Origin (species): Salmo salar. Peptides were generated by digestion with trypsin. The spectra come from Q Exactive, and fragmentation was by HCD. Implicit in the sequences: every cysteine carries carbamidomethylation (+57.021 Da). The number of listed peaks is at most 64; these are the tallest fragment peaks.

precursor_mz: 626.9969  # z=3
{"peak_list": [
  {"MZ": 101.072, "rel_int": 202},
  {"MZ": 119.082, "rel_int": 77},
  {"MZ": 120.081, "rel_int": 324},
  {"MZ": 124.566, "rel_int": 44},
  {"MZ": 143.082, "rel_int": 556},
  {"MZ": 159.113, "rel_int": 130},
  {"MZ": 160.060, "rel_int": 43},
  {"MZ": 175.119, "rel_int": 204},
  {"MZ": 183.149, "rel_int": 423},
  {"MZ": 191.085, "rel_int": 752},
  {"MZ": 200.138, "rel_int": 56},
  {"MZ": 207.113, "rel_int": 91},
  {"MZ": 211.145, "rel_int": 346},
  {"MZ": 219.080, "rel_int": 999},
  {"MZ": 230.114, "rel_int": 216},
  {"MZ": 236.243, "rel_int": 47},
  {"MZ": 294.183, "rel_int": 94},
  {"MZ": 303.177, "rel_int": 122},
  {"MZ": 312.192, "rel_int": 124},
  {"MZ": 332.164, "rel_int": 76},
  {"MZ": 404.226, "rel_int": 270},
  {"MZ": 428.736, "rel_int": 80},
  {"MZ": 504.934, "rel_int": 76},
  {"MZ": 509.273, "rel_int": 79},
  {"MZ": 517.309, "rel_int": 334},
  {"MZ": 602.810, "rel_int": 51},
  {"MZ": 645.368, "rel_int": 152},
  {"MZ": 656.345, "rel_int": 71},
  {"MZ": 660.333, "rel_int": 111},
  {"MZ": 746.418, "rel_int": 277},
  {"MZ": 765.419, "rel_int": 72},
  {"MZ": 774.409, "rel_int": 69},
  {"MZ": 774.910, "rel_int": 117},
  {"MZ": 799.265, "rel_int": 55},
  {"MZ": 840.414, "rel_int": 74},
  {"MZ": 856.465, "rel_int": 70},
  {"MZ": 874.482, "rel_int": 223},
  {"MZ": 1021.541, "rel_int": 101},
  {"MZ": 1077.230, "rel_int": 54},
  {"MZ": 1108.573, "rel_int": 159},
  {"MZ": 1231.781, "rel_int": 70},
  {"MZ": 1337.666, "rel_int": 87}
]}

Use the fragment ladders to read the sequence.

The neutral mass of the precursor (m/z 626.9969, 3+) is 1877.969 Da.

y series from the C-terminal end, starting value H2O + H+ (19.018):
y1 175.119: +156.101 = R
y2 303.177: +128.058 = Q
y3 404.226: +101.049 = T
y4 517.309: +113.083 = L/I
y5 645.368: +128.059 = Q
y6 746.418: +101.050 = T
y7 874.482: +128.064 = Q
y8 1021.541: +147.059 = F
y9 1108.573: +87.032 = S
Remainder from the last y ion to MH+: 770.40 = an unassigned stretch

For the b series, read from the N-terminus and start from a proton (1.007):
b2 219.080: +218.073 = a gap that may be A + M(+15.99), or M + S (this step gives no order)
b3 332.164: +113.084 = L/I

From b 332.164, y 1108.573 and the neutral mass: 439.25 = an unassigned stretch

Together the steps give <gap 218.073>L<gap 439.25>SFQTQLTQR, with each open stretch written as its mass. L = Leu or Ile.

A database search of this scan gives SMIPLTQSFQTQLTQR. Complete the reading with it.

The gap of 218.073 is SM, calculated 218.073.
The gap of 439.25 is PLTQ, calculated 439.243.
Its calculated mass is 1877.967 Da, and the precursor gives 1877.969.

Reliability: firm, 99%
Marked peaks:
101.072 → Q immonium
120.081 → F immonium
175.119 → y1
183.149 → int. IP-28
191.085 → a2
211.145 → int. IP
219.080 → b2
230.114 → int. TQ
294.183 → int. PLT-18
303.177 → y2
312.192 → int. PLT
332.164 → b3
404.226 → y3
428.736 → y7-18^2+
517.309 → y4
645.368 → y5
660.333 → y11-18^2+
746.418 → y6
774.409 → y13^2+
774.910 → y13^2+ isotope
856.465 → y7-18
874.482 → y7
1021.541 → y8
1108.573 → y9